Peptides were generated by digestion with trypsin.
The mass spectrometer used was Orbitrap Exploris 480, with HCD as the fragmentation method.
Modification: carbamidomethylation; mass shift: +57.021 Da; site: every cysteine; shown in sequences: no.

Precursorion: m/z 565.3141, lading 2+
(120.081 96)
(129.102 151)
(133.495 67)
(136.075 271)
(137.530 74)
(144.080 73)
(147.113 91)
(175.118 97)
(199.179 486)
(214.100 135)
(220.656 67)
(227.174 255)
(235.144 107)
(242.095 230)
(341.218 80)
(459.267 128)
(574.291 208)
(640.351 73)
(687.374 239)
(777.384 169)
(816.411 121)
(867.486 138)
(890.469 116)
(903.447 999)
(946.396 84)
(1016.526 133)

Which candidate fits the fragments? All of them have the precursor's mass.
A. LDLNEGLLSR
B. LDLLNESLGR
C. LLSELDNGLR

C, namely LLSELDNGLR.

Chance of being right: 99%
Annotated peaks: 175.118 -> y1; 199.179 -> a2; 227.174 -> b2; 459.267 -> y4; 574.291 -> y5; 687.374 -> y6; 816.411 -> y7; 903.447 -> y8; 1016.526 -> y9